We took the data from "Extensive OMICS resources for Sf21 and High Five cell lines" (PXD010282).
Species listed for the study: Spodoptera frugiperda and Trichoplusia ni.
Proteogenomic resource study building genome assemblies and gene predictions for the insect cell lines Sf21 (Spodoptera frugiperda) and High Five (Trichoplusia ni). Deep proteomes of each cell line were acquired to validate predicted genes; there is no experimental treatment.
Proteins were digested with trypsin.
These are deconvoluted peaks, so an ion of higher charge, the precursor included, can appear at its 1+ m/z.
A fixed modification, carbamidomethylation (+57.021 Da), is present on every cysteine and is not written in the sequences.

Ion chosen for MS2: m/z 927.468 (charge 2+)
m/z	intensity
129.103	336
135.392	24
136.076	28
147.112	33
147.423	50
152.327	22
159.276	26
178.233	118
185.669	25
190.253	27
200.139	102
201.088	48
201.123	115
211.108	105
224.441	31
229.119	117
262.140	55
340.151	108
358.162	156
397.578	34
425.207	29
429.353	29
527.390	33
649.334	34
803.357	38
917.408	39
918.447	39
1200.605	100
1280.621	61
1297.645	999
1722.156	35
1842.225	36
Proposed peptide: EVEAKPGLINTNYYDK
Probability correct: 0.99
Mods: none
Formula: C83H128N20O28
Theoretical neutral mass: 1852.9207 Da
Intensity explained: 84%
Backbone bonds with an ion: 9 of 15
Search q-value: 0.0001
Protein: Glycine cleavage system H protein (LOC113497827, A0A7E5VYH4)
Position in protein: 116-131
Taxon: Trichoplusia ni
Observed mass: 1852.921 Da
Order not shown by the fragments: E1-V2, A4-K5, G7-I9, T11-Y13
Fragment annotation:
m/z 1297.645: y(11)
m/z 129.103: y(1)-H2O
m/z 358.162: b(3)
m/z 229.119: b(2)
m/z 201.123: a(2)
m/z 340.151: b(3)-H2O
m/z 211.108: b(2)-H2O
m/z 200.139: internal-AK
m/z 1200.605: y(10)
m/z 1280.621: y(11)-NH3
m/z 262.140: y(2)
m/z 201.088: internal-EA
m/z 918.447: prec-H2O^2+
m/z 917.408: y(7)
m/z 803.357: y(6)
m/z 649.334: y(11)^2+
m/z 147.112: y(1)
m/z 425.207: y(3)
m/z 136.076: immonium Y